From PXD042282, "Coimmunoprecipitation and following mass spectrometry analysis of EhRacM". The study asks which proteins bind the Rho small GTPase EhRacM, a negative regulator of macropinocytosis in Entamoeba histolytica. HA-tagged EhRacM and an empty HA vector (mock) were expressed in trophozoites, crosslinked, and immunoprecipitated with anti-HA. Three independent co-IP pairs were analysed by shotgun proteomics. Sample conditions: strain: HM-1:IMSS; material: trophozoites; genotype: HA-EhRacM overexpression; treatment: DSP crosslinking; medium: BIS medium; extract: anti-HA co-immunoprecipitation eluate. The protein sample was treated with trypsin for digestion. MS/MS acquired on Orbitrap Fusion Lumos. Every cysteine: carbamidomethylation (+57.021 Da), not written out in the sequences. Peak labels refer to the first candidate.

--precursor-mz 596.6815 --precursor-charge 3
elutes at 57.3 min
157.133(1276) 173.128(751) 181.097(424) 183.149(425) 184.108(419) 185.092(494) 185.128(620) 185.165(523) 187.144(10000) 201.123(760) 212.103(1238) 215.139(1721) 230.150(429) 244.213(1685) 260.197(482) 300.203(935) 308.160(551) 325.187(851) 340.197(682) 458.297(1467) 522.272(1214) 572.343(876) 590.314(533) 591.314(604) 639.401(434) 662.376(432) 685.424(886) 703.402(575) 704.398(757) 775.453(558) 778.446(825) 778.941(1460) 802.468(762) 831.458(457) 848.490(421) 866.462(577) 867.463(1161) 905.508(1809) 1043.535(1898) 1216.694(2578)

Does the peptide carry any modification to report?
No modification to report.

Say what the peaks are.
260.197 = y2 +LK | 458.297 = y4 +PT | 685.424 = y6 +LN | 848.490 = y7 +Y | 905.508 = y8 +G | 215.139 = b2 +TI | 572.343 = b5 +QTK | 1216.694 = b11 | 831.458 = y7-NH3 | 778.446 = y14-H2O^2 | 778.941 = y14-NH3^2 | 325.187 = b3-H2O | 187.144 = a2 | 184.108 = int. NP-CO | 212.103 = int. NP | 230.150 = int. TK

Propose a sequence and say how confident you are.
TIQTKPTIGYLNPTLK
Assignment confidence: confident, 99%

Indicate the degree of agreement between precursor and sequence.
m/z (calc) = 596.6804; error = +1.9 ppm.

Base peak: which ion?
That peak, m/z 187.144, is a2: the first 2 residues (TI), charge 1+, minus CO.

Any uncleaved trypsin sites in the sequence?
No missed cleavages.

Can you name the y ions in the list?
y2, y4, y6, y7 and y8.